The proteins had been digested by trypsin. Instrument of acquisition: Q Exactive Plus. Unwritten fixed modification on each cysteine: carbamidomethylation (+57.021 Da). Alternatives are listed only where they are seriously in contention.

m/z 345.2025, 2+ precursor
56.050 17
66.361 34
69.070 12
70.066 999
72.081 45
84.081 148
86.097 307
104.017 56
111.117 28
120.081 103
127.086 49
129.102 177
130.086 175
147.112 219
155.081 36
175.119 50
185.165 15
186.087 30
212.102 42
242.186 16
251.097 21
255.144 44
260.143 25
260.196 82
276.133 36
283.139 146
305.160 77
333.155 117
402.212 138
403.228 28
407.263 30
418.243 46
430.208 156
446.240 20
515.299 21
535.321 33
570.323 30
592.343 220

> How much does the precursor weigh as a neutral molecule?
(m/z − 1.00728) × 2 = 688.390 Da.

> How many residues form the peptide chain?
Residues: 7.

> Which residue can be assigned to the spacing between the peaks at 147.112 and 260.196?
The difference is 113.084, which corresponds to leucine or isoleucine (L/I), residue mass 113.084.

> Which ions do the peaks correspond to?
70.07 is immonium P | 84.08 is immonium K-NH3 | 86.10 is immonium L/I | 120.08 is immonium F | 127.09 is a2 | 129.10 is y1-H2O | 130.09 is y1-NH3 | 147.11 is y1 | 155.08 is b2 | 186.09 is int. GGA | 212.10 is b3 | 242.19 is y2-H2O | 255.14 is a4 | 260.20 is y2 | 276.13 is int. GAF | 283.14 is b4 | 333.16 is int. GGAF | 402.21 is a5 | 407.26 is y3 | 430.21 is b5 | 535.32 is y5 | 592.34 is y6

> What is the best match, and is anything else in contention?
1. PGGAFIK (99%)

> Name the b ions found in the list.
b2, b3, b4 and b5.

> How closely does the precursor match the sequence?
With a calculated m/z of 345.2027, the error comes to -0.5 ppm.

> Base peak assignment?
m/z 70.066 is labelled immonium P, which refers to the immonium ion of proline.